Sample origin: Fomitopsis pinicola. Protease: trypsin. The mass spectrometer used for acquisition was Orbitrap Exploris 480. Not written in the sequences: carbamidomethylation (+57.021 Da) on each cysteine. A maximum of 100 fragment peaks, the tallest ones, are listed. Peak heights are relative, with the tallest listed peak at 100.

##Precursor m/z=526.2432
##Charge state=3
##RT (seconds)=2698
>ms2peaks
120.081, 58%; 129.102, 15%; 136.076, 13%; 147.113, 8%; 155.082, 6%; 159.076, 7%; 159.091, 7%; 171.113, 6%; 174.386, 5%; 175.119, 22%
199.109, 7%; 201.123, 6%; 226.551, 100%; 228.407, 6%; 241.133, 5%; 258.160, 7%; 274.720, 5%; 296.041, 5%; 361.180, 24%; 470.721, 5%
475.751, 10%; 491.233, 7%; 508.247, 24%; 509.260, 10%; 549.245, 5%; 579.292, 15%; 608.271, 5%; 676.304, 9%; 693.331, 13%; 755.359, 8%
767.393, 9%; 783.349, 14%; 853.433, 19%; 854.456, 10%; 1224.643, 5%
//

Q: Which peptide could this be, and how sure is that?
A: NYRDSFTNAFGER, probability 99%

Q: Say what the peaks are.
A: {"imm F": 120.081, "imm Y": 136.076, "y1": 175.119, "y3": 361.180, "y4-17": 491.233, "y4": 508.247, "b4": 549.245, "y5": 579.292, "y6-17": 676.304, "y6": 693.331, "b6": 783.349}